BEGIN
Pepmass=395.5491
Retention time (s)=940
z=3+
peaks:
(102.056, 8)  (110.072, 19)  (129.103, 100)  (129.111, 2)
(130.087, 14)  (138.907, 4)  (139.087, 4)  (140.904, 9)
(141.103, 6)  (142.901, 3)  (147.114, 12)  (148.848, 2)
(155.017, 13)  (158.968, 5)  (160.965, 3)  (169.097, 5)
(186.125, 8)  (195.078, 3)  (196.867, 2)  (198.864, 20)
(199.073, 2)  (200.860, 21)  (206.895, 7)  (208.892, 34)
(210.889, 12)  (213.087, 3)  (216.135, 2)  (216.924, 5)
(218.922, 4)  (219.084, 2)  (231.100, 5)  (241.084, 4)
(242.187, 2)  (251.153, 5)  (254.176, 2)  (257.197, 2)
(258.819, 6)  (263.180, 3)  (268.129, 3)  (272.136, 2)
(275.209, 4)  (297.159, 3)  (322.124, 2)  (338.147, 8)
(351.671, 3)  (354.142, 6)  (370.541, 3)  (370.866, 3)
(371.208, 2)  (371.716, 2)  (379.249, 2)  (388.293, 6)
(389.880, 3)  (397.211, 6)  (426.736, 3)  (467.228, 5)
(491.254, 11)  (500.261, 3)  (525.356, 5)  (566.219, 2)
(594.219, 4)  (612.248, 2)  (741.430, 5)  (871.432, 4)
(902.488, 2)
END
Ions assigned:
- 102.056: E immonium
- 110.072: H immonium
- 129.103: y1-H2O+
- 130.087: y1-NH3+
- 147.114: y1+
- 169.097: b2-NH3+
- 186.125: b2+
- 257.197: y2-H2O+
- 263.180: y4++
- 275.209: y2+
- 297.159: b3-H2O+
- 354.142: internal SEH
- 379.249: internal HLK
- 388.293: y3+
- 426.736: y7-H2O++
- 467.228: internal SEHL
- 491.254: y8-H2O++
- 500.261: y8++
- 525.356: y4+
- 741.430: y6+
Candidate: GKEESEHLKK, 99%
Mods: none | Formula: C50H85N15O18 | Matched intensity: 48% | Cleavages seen: 6 of 9 | Species: Candida albicans | Order taken from the database: G1-K2, S5-E6

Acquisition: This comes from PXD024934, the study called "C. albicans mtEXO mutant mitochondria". Species of origin: Candida albicans. Conditions of this sample: material: isolated mitochondria; extract: FASP trypsin digest. The proteins underwent trypsin digestion. The measurements used LTQ Orbitrap Elite as the mass spectrometer and HCD for fragmentation.